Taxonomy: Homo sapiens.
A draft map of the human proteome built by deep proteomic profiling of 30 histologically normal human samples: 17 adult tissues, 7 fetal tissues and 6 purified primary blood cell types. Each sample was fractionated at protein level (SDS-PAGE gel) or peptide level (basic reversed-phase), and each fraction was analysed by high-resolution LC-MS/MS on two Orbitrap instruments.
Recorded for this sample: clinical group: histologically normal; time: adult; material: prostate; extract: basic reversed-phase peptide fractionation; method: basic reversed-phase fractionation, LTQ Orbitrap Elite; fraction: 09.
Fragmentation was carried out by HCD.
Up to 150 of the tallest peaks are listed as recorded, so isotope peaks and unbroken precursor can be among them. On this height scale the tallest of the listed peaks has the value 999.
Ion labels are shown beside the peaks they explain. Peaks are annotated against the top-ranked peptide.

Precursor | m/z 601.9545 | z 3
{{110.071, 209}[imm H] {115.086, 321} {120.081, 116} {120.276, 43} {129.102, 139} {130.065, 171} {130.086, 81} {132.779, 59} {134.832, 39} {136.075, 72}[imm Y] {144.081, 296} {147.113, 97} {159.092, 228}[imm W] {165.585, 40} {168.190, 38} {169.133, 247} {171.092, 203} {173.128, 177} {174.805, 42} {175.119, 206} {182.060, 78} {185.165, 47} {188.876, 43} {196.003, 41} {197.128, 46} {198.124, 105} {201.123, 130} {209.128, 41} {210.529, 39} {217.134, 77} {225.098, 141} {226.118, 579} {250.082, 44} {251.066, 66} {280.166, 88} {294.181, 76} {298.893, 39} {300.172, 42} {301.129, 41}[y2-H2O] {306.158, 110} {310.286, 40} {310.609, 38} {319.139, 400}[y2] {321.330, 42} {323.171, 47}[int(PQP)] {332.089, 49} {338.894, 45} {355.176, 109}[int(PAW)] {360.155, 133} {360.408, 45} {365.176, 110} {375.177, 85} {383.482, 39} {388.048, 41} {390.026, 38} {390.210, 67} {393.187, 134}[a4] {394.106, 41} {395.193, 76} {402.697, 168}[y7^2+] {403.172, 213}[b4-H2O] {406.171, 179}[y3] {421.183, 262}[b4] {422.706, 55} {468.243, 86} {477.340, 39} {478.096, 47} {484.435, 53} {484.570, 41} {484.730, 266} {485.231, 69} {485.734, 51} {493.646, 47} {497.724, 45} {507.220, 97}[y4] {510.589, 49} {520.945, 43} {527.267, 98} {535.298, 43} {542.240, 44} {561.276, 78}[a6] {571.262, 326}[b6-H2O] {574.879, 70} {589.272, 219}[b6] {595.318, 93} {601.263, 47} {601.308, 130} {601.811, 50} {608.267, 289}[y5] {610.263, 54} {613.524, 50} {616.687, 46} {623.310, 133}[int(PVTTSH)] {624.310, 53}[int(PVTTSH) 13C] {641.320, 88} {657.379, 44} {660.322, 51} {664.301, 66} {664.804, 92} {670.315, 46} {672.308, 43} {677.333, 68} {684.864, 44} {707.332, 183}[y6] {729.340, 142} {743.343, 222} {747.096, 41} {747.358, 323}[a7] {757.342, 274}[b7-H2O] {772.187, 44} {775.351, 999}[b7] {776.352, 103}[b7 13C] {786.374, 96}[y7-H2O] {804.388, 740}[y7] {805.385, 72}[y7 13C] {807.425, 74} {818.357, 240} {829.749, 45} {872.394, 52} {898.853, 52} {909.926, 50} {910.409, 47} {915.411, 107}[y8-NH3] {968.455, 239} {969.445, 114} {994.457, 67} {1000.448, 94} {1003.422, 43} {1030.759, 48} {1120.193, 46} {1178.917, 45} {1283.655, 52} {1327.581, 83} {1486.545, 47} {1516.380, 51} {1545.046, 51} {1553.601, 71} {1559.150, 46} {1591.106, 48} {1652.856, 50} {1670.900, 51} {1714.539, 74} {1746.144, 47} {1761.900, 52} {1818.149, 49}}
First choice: EGPHPAWPQPVTTSHY
P(correct): 0.99
Share of listed intensity explained: 39%
Bonds covered: 9 of 15
Species: Homo sapiens
Precursor neutral mass: 1802.842 Da
Order taken from the database: E1-H4, P5-A6, P8-Q9, H15-Y16